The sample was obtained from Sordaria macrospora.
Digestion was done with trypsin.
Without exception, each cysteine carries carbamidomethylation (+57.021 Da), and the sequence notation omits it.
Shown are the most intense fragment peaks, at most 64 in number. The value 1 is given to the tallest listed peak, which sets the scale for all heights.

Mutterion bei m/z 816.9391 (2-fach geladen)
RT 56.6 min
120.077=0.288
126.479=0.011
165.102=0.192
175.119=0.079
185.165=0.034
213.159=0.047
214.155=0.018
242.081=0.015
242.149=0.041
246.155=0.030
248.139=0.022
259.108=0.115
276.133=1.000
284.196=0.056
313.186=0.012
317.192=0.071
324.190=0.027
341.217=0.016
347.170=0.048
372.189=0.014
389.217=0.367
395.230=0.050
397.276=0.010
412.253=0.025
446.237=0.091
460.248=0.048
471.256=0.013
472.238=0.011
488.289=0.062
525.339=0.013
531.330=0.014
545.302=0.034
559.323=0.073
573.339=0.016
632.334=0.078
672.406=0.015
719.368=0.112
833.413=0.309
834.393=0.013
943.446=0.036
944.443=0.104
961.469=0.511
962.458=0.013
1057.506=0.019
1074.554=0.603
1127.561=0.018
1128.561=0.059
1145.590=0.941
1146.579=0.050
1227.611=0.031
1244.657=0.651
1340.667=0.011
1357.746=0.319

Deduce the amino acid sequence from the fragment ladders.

Precursor m/z 816.9391 at 2+ works out to 1631.864 Da neutral mass.

In the y series, reading runs from the C-terminus and begins at water plus a proton (19.018):
y1 175.119: +156.101 = R
y2 246.155: +71.036 = A
y3 317.192: +71.037 = A
y4 446.237: +129.045 = E
y5 545.302: +99.065 = V
y6 632.334: +87.032 = S
y7 719.368: +87.034 = S
y8 833.413: +114.045 = N
y9 961.469: +128.056 = Q
y10 1074.554: +113.085 = L/I
y11 1145.590: +71.036 = A
y12 1244.657: +99.067 = V
y13 1357.746: +113.089 = L/I
The whole peptide (MH+) lies 275.12 above the last y ion, matching a gap, perhaps F + Q, or K + M(+15.99)

b series from the N-terminal end, starting value H+ (1.007):
b2 276.133: +275.126 = a gap, perhaps F + Q, or K + M(+15.99)
b3 389.217: +113.084 = L/I
b4 488.289: +99.072 = V
b5 559.323: +71.034 = A
b6 672.406: +113.083 = L/I

These singly charged ions give only part of the sequence: <gap 275.126>LVALQNSSVEAAR. Any L could be I.

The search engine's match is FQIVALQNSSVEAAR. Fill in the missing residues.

FQ weighs 275.127, for the gap of 275.126.
The whole peptide comes to 1631.863 Da, against 1631.864 measured.

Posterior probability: 0.99
Ion assignments: {"175.12": "y1", "185.17": "int(IV-CO)", "213.16": "int(IV)", "214.16": "int(QI-CO)", "242.15": "int(QI)", "246.16": "y2", "248.14": "a2", "259.11": "b2-NH3", "276.13": "b2", "284.20": "int(IVA)", "313.19": "int(ALQ)", "317.19": "y3", "341.22": "int(QIV)", "372.19": "b3-NH3", "389.22": "b3", "412.25": "int(QIVA)", "446.24": "y4", "471.26": "b4-NH3", "472.24": "y9-H2O²⁺", "488.29": "b4", "531.33": "a5", "545.30": "y5", "559.32": "b5", "632.33": "y6", "672.41": "b6", "719.37": "y7", "833.41": "y8", "943.45": "y9-H2O", "944.44": "y9-NH3", "961.47": "y9", "1074.55": "y10", "1128.56": "y11-NH3", "1145.59": "y11", "1244.66": "y12", "1357.75": "y13"}